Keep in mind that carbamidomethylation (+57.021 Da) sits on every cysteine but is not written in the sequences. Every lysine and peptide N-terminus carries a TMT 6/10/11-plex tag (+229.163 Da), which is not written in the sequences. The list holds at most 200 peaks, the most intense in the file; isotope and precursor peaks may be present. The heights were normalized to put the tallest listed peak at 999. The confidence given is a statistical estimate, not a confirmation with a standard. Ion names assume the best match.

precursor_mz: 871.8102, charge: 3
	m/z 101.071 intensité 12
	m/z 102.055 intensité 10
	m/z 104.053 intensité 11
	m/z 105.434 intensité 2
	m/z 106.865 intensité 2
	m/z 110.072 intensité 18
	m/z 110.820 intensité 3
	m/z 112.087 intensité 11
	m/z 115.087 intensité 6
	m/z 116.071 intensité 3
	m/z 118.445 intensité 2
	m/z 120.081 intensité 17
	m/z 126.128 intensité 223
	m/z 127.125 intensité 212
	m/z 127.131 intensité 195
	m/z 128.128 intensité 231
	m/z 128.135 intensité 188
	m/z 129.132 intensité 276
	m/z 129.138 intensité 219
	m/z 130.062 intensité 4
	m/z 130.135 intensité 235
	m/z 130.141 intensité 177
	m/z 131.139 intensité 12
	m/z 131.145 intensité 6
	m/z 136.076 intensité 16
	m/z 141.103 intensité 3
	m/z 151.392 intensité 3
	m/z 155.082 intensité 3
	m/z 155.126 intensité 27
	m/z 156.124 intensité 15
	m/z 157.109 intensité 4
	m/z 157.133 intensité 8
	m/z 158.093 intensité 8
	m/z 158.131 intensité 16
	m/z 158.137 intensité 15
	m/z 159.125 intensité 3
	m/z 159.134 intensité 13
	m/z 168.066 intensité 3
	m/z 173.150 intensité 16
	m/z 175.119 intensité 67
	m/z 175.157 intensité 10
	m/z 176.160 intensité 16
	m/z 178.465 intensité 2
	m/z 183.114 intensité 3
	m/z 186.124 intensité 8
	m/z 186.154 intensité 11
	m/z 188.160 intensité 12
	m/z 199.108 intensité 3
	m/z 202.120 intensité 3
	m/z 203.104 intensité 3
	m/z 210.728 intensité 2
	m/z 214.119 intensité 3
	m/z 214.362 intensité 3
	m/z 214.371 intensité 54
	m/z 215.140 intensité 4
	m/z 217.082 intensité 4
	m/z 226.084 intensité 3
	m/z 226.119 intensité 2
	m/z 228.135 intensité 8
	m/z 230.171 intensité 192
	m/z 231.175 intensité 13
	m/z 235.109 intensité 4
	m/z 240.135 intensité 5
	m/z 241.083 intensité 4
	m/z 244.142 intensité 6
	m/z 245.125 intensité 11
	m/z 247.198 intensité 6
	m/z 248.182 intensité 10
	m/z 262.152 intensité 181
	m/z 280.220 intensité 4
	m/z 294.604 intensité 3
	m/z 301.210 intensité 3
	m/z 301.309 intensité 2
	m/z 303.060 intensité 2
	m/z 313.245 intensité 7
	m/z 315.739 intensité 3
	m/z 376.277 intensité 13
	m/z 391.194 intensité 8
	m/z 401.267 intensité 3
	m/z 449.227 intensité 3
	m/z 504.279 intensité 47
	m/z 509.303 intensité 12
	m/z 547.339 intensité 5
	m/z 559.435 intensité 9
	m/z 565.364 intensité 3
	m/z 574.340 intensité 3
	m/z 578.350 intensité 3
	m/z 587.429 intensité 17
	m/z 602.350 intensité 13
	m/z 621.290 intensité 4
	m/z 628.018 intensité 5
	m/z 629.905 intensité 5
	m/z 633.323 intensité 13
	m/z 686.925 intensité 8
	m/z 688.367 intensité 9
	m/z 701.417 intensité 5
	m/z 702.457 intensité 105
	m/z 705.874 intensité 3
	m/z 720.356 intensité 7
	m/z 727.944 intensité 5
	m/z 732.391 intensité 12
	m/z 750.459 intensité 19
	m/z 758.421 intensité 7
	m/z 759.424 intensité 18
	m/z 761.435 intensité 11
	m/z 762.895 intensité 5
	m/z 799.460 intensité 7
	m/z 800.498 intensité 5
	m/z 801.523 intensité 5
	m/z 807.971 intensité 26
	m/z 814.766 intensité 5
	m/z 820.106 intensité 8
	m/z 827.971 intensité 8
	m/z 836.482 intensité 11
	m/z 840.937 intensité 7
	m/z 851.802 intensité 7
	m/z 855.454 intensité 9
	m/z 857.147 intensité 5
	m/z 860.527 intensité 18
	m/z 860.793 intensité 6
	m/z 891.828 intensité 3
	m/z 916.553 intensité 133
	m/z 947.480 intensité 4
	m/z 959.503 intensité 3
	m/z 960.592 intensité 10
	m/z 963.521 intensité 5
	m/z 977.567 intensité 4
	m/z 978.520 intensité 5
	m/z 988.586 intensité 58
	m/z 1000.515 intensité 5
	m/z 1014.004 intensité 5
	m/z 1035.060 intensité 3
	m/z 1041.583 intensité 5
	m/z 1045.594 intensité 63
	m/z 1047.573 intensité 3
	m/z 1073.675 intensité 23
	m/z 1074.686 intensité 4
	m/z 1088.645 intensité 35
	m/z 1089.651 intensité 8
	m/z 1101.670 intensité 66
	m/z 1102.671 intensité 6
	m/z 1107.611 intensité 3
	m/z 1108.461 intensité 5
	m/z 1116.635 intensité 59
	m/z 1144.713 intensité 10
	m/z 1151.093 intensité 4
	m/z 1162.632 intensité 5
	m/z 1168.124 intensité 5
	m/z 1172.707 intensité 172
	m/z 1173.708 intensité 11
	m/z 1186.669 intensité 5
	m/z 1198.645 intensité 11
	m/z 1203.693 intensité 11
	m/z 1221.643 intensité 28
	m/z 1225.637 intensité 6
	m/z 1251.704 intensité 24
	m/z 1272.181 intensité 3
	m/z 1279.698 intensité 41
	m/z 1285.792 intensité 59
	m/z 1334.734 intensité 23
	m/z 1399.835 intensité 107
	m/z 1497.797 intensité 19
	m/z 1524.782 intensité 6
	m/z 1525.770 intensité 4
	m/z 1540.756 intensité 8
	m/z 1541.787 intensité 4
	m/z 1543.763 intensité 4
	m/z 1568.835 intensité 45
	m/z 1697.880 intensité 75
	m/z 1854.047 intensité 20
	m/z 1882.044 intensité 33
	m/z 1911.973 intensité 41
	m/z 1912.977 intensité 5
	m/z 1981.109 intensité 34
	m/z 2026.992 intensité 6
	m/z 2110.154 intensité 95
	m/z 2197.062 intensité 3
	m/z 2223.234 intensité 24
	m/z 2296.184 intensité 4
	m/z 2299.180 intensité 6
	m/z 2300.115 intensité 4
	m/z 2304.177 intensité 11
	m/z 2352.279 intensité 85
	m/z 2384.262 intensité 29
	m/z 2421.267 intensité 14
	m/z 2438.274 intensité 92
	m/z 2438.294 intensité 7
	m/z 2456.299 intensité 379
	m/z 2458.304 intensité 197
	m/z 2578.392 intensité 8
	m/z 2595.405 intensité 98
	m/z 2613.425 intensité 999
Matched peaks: y1 +R (175.119); y2 +S (262.152); y3 +E (391.194); y4 +L (504.279); y5 +E (633.323); y6 +V (732.391); y8 +NK (1203.693); y8(2+) (602.350); y9 +M (1334.734); y10 +Y (1497.797); y11 +A (1568.835); y12 +E (1697.880); y14 +VD (1911.973); y15 +D (2026.992); y15(2+) (1014.004); b1 +K (587.429); b2 +D (702.457); b3 +V (801.523); b3(2+) (401.267); b4 +D (916.553); b5 +E (1045.594); b6 +A (1116.635); b7 +Y (1279.698); b8(2+) +M (705.874); b9 +N (1524.782); b9(2+) (762.895); b10 +K (1882.044); b11 +V (1981.109); b12 +E (2110.154); b13 +L (2223.234); b14 +E (2352.279); y1-H2O (157.109); y1-NH3 (158.093); y2-H2O (244.142); y2-NH3 (245.125); y8-NH3 (1186.669); y12-NH3(2+) (840.937); y14-H2O(2+) (947.480); b14-NH3(2+) (1168.124); a1 (559.435); a6 (1088.645); a7 (1251.704); a10 (1854.047); prec (2613.425); imm. E (102.055); imm. M (104.053); imm. R-NH3 (112.087); imm. Y (136.076); cleaved tag (230.171); tag reporter (126.128); tag reporter (127.125); tag reporter (127.131); tag reporter (128.128); tag reporter (128.135); tag reporter (129.132); tag reporter (129.138); tag reporter (130.135); tag reporter (130.141); tag reporter (131.139); tag reporter (131.145); cleaved tag iso1 (231.175); a6 iso1 (1089.651); y14 iso1 (1912.977)
Interpretation: KDVDEAYMNKVELESR [secure]
Modified residues: only the fixed ones
Formula: C105[13C]12H192N25[15N]3O36S
Calculated mass: 2612.4088 Da
Explained intensity: 68%
Backbone bonds with an ion: 15 of 15
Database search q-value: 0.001
Protein: Keratin, type II cytoskeletal 8 (KRT8, P05787)
Protein positions: 198-213
Protein's organism: Homo sapiens

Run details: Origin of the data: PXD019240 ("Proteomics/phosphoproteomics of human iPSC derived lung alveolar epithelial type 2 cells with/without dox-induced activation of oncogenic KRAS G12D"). Biological source: Homo sapiens. Sample details: strain: iPSC line with NKX2-1 GFP and SFTPC tdTomato reporters; material: iPSC-derived alveolar epithelial type 2 cells; genotype: doxycycline-inducible KRAS G12D in AAVS1; extract: whole proteome; tmt mix: doxycycline vs vehicle. Enzymatic digestion was performed using trypsin. Spectra were acquired on Q Exactive HF-X. Peaks come from MaxQuant's processed lists, in which most multiply charged fragments are given as 1+.